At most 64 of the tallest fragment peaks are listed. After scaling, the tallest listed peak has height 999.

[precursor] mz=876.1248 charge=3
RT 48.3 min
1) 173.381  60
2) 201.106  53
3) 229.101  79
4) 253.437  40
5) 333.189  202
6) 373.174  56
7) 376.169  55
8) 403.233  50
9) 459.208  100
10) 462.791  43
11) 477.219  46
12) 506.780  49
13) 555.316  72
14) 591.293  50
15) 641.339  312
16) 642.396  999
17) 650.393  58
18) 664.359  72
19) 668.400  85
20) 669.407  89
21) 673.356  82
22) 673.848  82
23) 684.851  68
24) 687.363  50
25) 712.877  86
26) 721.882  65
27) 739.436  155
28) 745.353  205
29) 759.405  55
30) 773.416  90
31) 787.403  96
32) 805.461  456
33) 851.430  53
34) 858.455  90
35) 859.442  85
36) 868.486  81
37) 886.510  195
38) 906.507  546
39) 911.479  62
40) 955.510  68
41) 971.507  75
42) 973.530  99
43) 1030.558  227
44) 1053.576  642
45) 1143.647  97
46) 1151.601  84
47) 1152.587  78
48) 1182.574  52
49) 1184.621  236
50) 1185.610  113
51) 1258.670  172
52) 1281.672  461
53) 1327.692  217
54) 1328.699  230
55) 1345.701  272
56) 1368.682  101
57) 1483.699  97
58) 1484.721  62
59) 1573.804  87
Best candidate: LPVGSTIAFSGLDSPMFTYPLVGTR
Chance of being right: 95%
Precursor mass error: +0.5 ppm | Matched intensity: 73% | Protein: Glycosyltransferase RgtA/B/C/D-like domain-containing protein (FEAC_29130, A0A0D8FQC8) | Protein's organism: Ferrimicrobium acidiphilum | Measured neutral mass: 2625.353 Da
Peak assignments:
- PM-CO internal, 201.106
- PM internal, 229.101
- y3, 333.189
- SGLD internal, 373.174
- PMF internal, 376.169
- y7++, 403.233
- PMFT internal, 477.219
- b6, 555.316
- y11++, 641.339
- y6, 642.396
- b7-H2O, 650.393
- b7, 668.400
- y12++, 684.851
- b8, 739.436
- y7, 805.461
- b9-H2O, 868.486
- b9, 886.510
- y8, 906.507
- b10, 973.530
- b11, 1030.558
- y9, 1053.576
- b12, 1143.647
- y10, 1184.621
- b13, 1258.670
- y11, 1281.672
- b14-H2O, 1327.692
- b14-H2O isotope, 1328.699
- b14, 1345.701
- b16, 1573.804

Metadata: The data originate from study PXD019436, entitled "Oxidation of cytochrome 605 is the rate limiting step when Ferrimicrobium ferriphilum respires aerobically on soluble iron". Taxon: Ferrimicrobium acidiphilum DSM 19497. The sample: strain: DSM 19497; material: cells. enzyme=trypsin. For these measurements the instrument was Orbitrap Fusion and fragmentation was done by HCD.